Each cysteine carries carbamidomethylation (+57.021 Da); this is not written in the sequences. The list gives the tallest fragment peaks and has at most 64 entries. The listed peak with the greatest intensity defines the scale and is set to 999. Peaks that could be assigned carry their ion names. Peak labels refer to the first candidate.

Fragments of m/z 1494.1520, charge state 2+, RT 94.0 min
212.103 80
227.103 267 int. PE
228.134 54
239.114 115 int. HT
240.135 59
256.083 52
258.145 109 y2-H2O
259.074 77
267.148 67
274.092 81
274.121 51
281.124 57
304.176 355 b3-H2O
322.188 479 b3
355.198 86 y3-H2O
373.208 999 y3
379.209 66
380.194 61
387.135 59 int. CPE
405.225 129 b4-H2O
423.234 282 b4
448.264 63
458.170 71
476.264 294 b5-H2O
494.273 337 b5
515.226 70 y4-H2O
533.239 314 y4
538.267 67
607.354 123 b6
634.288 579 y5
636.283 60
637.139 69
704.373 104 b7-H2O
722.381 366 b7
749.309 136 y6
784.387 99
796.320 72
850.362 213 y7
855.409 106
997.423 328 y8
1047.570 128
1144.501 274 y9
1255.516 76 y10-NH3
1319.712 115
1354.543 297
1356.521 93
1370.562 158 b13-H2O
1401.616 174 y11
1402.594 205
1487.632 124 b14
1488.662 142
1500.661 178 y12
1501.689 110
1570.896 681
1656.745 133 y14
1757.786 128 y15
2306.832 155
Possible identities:
1) AIHTALDCCGMTGVVEQFFTDTCPEK (confidence 99%)
Mods: only the fixed ones
Precursor error: -2.5 ppm
Intensity explained: 68%
Observed mass: 2986.289 Da
Order taken from the database: A1-H3, C8-M11, G13-V14, E16-Q17, P24-K26

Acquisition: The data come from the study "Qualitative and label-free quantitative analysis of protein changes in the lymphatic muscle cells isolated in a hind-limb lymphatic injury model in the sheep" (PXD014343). This one is from Ovis aries. Conditions of this sample: material: primary lymphatic muscle cells (cultured); medium: DMEM high glucose with 10% fetal bovine serum; pooling: cells pooled from three sheep by leg of origin. The proteins underwent trypsin digestion. Measurements were performed with Q Exactive as the instrument.